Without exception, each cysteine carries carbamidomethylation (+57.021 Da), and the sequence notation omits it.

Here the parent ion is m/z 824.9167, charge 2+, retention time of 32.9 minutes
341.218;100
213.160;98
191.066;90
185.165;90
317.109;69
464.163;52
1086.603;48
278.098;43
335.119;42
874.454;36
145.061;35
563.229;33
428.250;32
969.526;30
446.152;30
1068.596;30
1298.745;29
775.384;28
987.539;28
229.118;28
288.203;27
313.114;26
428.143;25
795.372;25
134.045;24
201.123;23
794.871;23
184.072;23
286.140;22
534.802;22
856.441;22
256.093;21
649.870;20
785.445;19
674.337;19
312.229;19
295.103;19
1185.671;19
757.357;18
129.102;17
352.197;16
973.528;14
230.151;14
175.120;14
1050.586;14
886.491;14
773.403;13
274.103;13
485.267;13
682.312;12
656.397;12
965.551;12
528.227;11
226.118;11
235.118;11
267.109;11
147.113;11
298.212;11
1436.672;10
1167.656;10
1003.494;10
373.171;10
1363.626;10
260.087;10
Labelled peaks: 134.045 = y1 +D | 191.066 = y2 +G | 278.098 = y3 +S | 335.119 = y4 +G | 464.163 = y5 +E | 563.229 = y6 +V | 1436.672 = y14 | 213.160 = b2 +IV | 312.229 = b3 +V | 656.397 = b6 +TKD | 785.445 = b7 +E | 886.491 = b8 +T | 987.539 = b9 +T | 1086.603 = b10 +V | 1185.671 = b11 +V | 260.087 = y3-H2O | 317.109 = y4-H2O | 446.152 = y5-H2O | 969.526 = b9-H2O | 485.267 = b9-H2O(2+) | 1068.596 = b10-H2O | 534.802 = b10-H2O(2+) | 1167.656 = b11-H2O | 185.165 = a2 | 145.061 = int. GS | 201.123 = int. VT | 229.118 = int. VE | 230.151 = int. TK | 256.093 = int. EGS-H2O | 274.103 = int. EGS | 286.140 = int. VEG | 373.171 = int. KDE
Peptide call: IVVTKDETTVVEGSGD (very strong, 99%)
Theoretical neutral mass: 1647.8203 Da
Backbone bonds with an ion: 12 of 15
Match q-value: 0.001
Precursor neutral mass: 1647.819 Da
Termini: one end was not made by the enzyme

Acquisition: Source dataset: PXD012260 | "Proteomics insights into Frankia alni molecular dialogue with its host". Taxonomy: Frankia alni ACN14a. Sample conditions: strain: ACN14a. Protease: trypsin. Instrument = Q Exactive.